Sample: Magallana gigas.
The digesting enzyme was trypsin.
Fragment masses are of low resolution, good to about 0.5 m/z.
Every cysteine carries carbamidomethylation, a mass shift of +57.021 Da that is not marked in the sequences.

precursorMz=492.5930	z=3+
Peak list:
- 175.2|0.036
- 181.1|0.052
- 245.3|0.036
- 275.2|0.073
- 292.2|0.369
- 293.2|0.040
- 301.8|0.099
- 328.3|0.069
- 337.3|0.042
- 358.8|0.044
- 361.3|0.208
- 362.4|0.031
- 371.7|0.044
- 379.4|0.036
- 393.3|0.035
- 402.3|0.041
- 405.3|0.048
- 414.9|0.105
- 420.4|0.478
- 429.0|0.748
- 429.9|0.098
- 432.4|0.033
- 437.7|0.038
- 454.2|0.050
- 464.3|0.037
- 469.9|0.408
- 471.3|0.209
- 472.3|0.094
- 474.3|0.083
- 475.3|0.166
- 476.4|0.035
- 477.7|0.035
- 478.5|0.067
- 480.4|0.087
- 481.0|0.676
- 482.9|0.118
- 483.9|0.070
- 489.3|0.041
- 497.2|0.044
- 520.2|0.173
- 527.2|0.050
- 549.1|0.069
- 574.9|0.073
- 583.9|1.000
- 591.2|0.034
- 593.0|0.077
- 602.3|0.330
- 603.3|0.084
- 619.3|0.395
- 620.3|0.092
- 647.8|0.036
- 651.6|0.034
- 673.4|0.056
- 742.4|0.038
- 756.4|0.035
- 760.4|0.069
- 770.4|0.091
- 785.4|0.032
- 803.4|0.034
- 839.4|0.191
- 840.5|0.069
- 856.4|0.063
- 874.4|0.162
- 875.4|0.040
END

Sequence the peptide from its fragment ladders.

From precursor m/z 492.5930 and charge 3+, the neutral mass comes to 1474.757 Da.

y series (read from the C-terminus; start 19.018, water plus a proton):
y1 175.2: +156.2 = R
y2 361.3: +186.1 = W
y3 489.3: +128.0 = K/Q
y4 602.3: +113.0 = L/I
y5 673.4: +71.1 = A
y6 760.4: +87.0 = S
Subtract the last y ion from the whole peptide (MH+): 715.4 = a gap of unknown composition

b ladder from the N-terminus, baseline proton = 1.007:
b2 292.2: +291.2 = a gap (could be C(+57.02) + M, or K/Q + Y, in either order)
b3 405.3: +113.1 = L/I
b4 520.2: +114.9 = D
b5 619.3: +99.1 = V
b7 803.4: +184.1 = a gap (could be A + L/I, or P + S, in either order)
b8 874.4: +71.0 = A

Across the two ladders, b 619.3 to the complement of y 760.4: 97.1 = P

Putting the steps together: <gap 291.2>LDVPSAL(K/Q)WR. This is not a full sequence. I and L are not distinguished.

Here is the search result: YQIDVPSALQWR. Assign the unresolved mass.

291.2 Da is YQ, whose residues add up to 291.122.
Its calculated mass is 1474.757 Da, and the precursor gives 1474.757.

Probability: 0.99
Identified fragments:
| m/z | ion |
|---|---|
| 175.2 | y1 |
| 292.2 | b2 |
| 301.8 | y4^2+ |
| 358.8 | b6^2+ |
| 361.3 | y2 |
| 362.4 | y2 M+1 |
| 402.3 | b7^2+ |
| 405.3 | b3 |
| 420.4 | y7-H2O^2+ |
| 429.0 | y7^2+ or b8-H2O^2+ |
| 469.9 | y8-H2O^2+ |
| 471.3 | y3-H2O |
| 489.3 | y3 |
| 520.2 | b4 |
| 583.9 | y10-H2O^2+ |
| 593.0 | y10^2+ |
| 602.3 | y4 |
| 603.3 | y4 M+1 |
| 619.3 | b5 |
| 620.3 | b5 M+1 |
| 673.4 | y5 |
| 742.4 | y6-H2O |
| 760.4 | y6 |
| 785.4 | b7-H2O |
| 803.4 | b7 |
| 839.4 | y7-H2O |
| 856.4 | b8-H2O |
| 874.4 | b8 |
| 875.4 | b8 M+1 |